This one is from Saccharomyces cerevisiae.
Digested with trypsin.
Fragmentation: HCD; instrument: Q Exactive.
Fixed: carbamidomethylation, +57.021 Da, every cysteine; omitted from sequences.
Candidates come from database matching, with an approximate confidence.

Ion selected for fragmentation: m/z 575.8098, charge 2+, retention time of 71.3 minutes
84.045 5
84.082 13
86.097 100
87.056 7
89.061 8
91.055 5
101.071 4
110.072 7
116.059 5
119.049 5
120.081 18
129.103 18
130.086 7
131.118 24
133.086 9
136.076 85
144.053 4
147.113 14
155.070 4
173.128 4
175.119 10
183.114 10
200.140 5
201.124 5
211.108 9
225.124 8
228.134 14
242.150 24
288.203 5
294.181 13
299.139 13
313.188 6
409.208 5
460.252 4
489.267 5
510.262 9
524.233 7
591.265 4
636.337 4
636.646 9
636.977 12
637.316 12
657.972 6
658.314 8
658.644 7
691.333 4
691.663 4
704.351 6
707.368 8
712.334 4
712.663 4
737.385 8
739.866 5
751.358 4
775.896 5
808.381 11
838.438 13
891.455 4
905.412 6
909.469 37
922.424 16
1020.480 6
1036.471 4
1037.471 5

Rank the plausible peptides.
- LQATTFAEAAK | 99%

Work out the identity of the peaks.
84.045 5 Imm-E-H2O
84.082 13 Imm-K-NH3
86.097 100 Imm-L/I
87.056 7 unassigned
89.061 8 unassigned
91.055 5 unassigned
101.071 4 Imm-Q
110.072 7 unassigned
116.059 5 unassigned
119.049 5 unassigned
120.081 18 Imm-F
129.103 18 y1-H2O
130.086 7 y1-NH3
131.118 24 unassigned
133.086 9 unassigned
136.076 85 unassigned
144.053 4 unassigned
147.113 14 y1
155.070 4 unassigned
173.128 4 unassigned
175.119 10 unassigned
183.114 10 unassigned
200.140 5 y2-H2O
201.124 5 y2-NH3
211.108 9 unassigned
225.124 8 b2-NH3
228.134 14 unassigned
242.150 24 b2
288.203 5 unassigned
294.181 13 unassigned
299.139 13 unassigned
313.188 6 b3
409.208 5 unassigned
460.252 4 unassigned
489.267 5 y5
510.262 9 y10-H2O++
524.233 7 unassigned
591.265 4 unassigned
636.337 4 y6
636.646 9 unassigned
636.977 12 unassigned
637.316 12 unassigned
657.972 6 unassigned
658.314 8 unassigned
658.644 7 unassigned
691.333 4 unassigned
691.663 4 unassigned
704.351 6 unassigned
707.368 8 unassigned
712.334 4 unassigned
712.663 4 unassigned
737.385 8 y7
739.866 5 unassigned
751.358 4 unassigned
775.896 5 unassigned
808.381 11 unassigned
838.438 13 y8
891.455 4 y9-H2O
905.412 6 unassigned
909.469 37 y9
922.424 16 unassigned
1020.480 6 unassigned
1036.471 4 unassigned
1037.471 5 unassigned
Likely co-fragmented peptide: LNNGNLDDFK (2+), giving b2 228.134, y2 294.181, y3 409.208, y4 524.233, y5 637.316, y6 751.358, y7 808.381, y8 922.424, y9 1036.471